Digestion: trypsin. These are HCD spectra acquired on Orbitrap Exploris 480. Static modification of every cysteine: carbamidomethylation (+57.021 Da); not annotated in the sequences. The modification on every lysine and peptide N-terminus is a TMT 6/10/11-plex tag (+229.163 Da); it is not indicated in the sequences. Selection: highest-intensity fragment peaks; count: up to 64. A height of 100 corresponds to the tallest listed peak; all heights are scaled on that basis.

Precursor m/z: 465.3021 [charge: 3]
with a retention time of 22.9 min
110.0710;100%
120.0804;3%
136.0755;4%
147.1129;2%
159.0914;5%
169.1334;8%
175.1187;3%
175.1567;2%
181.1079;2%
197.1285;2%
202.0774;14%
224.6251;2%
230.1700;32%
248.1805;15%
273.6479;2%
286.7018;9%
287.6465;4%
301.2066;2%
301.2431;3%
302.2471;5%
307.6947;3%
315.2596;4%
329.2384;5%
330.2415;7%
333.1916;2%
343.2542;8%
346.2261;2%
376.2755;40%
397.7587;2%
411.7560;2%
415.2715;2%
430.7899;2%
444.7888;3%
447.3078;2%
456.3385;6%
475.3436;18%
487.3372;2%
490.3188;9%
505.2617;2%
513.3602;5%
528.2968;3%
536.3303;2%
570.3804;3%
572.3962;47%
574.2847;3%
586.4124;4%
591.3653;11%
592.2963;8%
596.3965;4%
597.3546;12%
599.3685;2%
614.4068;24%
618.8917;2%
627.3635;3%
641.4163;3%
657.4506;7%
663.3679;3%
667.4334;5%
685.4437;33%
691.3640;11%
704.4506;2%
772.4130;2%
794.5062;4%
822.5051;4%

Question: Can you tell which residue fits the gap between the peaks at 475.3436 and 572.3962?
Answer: The peaks are 97.0526 apart, matching proline (P) with residue mass 97.0528.

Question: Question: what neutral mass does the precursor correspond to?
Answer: Taking the proton mass 1.00728 off the m/z and then multiplying by 3 gives 1392.884 Da.

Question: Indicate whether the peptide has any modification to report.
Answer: The answer is no.

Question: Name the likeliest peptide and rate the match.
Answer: ILGTAHPVK
Certainty: very strong
Alternative assignments: none close

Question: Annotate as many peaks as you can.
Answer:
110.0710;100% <immonium H>
120.0804;3% <n/a>
136.0755;4% <n/a>
147.1129;2% <n/a>
159.0914;5% <n/a>
169.1334;8% <int(PV-CO)>
175.1187;3% <n/a>
175.1567;2% <n/a>
181.1079;2% <n/a>
197.1285;2% <int(PV)>
202.0774;14% <n/a>
224.6251;2% <n/a>
230.1700;32% <cleaved tag>
248.1805;15% <n/a>
273.6479;2% <n/a>
286.7018;9% <y(3)++>
287.6465;4% <n/a>
301.2066;2% <n/a>
301.2431;3% <n/a>
302.2471;5% <n/a>
307.6947;3% <n/a>
315.2596;4% <a(1)+>
329.2384;5% <n/a>
330.2415;7% <n/a>
333.1916;2% <n/a>
343.2542;8% <b(1)+>
346.2261;2% <n/a>
376.2755;40% <y(1)+>
397.7587;2% <n/a>
411.7560;2% <b(6)++>
415.2715;2% <n/a>
430.7899;2% <n/a>
444.7888;3% <n/a>
447.3078;2% <n/a>
456.3385;6% <b(2)+>
475.3436;18% <y(2)+>
487.3372;2% <n/a>
490.3188;9% <n/a>
505.2617;2% <n/a>
513.3602;5% <b(3)+>
528.2968;3% <n/a>
536.3303;2% <n/a>
570.3804;3% <n/a>
572.3962;47% <y(3)+>
574.2847;3% <n/a>
586.4124;4% <a(4)+>
591.3653;11% <n/a>
592.2963;8% <n/a>
596.3965;4% <b(4)-H2O+>
597.3546;12% <n/a>
599.3685;2% <n/a>
614.4068;24% <b(4)+>
618.8917;2% <n/a>
627.3635;3% <n/a>
641.4163;3% <n/a>
657.4506;7% <a(5)+>
663.3679;3% <n/a>
667.4334;5% <b(5)-H2O+>
685.4437;33% <b(5)+>
691.3640;11% <n/a>
704.4506;2% <n/a>
772.4130;2% <n/a>
794.5062;4% <a(6)+>
822.5051;4% <b(6)+>

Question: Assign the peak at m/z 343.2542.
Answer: m/z 343.2542 is assigned as b(1)+, that is, the first residue (I), charge 1+.

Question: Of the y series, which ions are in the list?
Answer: y1, y2 and y3.

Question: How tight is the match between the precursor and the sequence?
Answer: The expected m/z is 465.3026, making the error -1.0 ppm.